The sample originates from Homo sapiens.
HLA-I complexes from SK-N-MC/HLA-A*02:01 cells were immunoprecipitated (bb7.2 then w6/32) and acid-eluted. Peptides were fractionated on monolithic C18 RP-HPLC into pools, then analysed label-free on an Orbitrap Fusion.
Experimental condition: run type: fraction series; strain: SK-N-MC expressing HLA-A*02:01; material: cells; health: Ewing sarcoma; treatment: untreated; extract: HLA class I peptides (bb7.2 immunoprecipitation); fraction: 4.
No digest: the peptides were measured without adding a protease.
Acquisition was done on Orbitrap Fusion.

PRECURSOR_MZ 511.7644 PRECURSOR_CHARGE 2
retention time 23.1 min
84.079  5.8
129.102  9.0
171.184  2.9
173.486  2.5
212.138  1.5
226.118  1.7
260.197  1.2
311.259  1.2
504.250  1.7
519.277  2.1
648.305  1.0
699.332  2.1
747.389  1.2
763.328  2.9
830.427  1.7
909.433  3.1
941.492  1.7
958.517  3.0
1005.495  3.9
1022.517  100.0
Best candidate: KM(ox)IDSGDKL [probable, 90%]
Modifications: oxidation on M2
Bond coverage: 4 of 8
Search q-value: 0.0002
Source protein: DNA/RNA-binding protein KIN17 (KIN, O60870)
Residues: 317-325
Taxon: Homo sapiens
Precursor neutral mass: 1021.514 Da
Fragment assignments:
y2 260.20
y5 519.28
y7 747.39
b4 504.25
b6 648.31
b7 763.33
y8-CH4SO 830.43
b2-CH4SO 212.14
b7-CH4SO 699.33
p 1022.52